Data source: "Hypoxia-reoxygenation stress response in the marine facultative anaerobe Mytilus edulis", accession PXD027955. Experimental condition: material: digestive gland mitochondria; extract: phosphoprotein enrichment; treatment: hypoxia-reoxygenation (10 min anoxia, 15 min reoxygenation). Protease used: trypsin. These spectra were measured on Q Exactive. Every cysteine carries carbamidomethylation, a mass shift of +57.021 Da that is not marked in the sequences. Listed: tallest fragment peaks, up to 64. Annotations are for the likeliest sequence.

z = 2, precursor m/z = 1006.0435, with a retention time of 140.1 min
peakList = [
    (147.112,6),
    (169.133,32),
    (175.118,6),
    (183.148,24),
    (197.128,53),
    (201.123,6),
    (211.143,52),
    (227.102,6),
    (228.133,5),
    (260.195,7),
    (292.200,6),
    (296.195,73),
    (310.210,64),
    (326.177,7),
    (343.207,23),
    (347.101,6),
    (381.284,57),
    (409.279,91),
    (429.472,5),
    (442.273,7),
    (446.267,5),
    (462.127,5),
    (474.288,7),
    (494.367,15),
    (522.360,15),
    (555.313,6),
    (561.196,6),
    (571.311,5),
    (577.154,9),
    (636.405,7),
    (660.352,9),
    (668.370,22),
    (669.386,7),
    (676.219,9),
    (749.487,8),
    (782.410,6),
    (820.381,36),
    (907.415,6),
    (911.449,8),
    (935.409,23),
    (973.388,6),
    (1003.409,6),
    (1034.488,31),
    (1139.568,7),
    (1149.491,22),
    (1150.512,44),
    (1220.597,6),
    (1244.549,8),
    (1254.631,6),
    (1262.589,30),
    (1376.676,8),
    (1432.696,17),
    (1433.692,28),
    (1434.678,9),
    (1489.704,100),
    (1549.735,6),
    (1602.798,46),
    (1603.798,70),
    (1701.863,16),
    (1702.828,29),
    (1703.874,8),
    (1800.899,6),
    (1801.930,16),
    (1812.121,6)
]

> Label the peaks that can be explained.
147.112 -> y1, 169.133 -> internal-PV-CO, 183.148 -> a2, 197.128 -> internal-PV, 211.143 -> b2, 228.133 -> internal-IGG, 260.195 -> y2, 292.200 -> b3-H2O, 296.195 -> internal-PVV, 310.210 -> b3, 347.101 -> internal-CGE, 381.284 -> a4, 409.279 -> b4, 462.127 -> internal-DCGE, 474.288 -> y4, 494.367 -> a5, 522.360 -> b5, 636.405 -> b7, 660.352 -> y6, 749.487 -> b8, 820.381 -> y7, 935.409 -> y8, 1149.491 -> y10, 1262.589 -> y11, 1432.696 -> y13, 1433.692 -> y13 iso1, 1489.704 -> y14, 1602.798 -> y15, 1603.798 -> y15 iso1, 1701.863 -> y16

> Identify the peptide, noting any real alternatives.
{"LPVVIGGLLDVDCGEDVIK": "99%"}

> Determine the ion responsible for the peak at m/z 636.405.
m/z 636.405 is identified as b7, representing the first 7 residues (LPVVIGG), charge 1+.

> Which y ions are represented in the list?
y1, y2, y4, y6, y7, y8, y10, y11, y13, y14, y15 and y16.

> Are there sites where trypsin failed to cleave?
It has none.